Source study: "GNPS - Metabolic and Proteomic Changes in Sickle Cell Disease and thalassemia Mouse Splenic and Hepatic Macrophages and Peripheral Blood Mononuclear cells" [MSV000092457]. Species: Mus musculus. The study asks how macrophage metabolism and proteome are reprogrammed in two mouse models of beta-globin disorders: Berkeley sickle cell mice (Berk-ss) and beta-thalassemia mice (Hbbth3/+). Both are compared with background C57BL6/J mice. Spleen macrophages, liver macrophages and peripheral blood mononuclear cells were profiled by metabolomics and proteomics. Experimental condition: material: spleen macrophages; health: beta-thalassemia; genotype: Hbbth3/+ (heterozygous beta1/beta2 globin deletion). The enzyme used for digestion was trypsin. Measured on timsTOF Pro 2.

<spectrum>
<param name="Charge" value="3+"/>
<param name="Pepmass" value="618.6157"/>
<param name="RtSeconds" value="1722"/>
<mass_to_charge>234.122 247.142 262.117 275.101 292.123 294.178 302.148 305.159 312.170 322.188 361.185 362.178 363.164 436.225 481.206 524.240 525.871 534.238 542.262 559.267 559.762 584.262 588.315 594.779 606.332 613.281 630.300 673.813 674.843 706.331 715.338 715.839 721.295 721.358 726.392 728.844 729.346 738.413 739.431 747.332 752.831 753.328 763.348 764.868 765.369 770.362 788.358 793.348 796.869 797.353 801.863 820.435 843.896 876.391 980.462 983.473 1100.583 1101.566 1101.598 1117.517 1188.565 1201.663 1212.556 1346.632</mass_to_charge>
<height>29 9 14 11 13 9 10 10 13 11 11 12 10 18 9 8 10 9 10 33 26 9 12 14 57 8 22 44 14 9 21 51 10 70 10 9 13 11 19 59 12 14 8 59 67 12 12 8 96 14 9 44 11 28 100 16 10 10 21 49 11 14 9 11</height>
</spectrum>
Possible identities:
#1 NFVM(ox)SAAHC(cam)VN(deam)GLNFR (99%)
Modified residues: oxidation on M4, carbamidomethylation on C9 and deamidation on N11
Mass error: -5.2 ppm
Backbone bonds with an ion: 12 of 15
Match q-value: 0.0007
Taxon: Mus musculus
Stretches of unproven order: N1-F2, G12-L13, F15-R16
Assignments:
- y2, 322.188
- y3, 436.225
- y5, 606.332
- y6, 721.358
- y7, 820.435
- y8, 980.462
- y9, 1117.517
- y9++, 559.267
- y10, 1188.565
- y10++, 594.779
- y11++, 630.300
- y12, 1346.632
- y12++, 673.813
- y13++, 747.332
- y14++, 796.869
- b2, 262.117
- b3, 361.185
- y2-NH3, 305.159
- y13-CH4SO++, 715.338
- y14-CH4SO++, 764.868
- y14-NH3++, 788.358
- a2, 234.122
- internal FV, 247.142
- internal FVM(ox)S, 481.206
- y14-CH4SO++ 13C, 765.369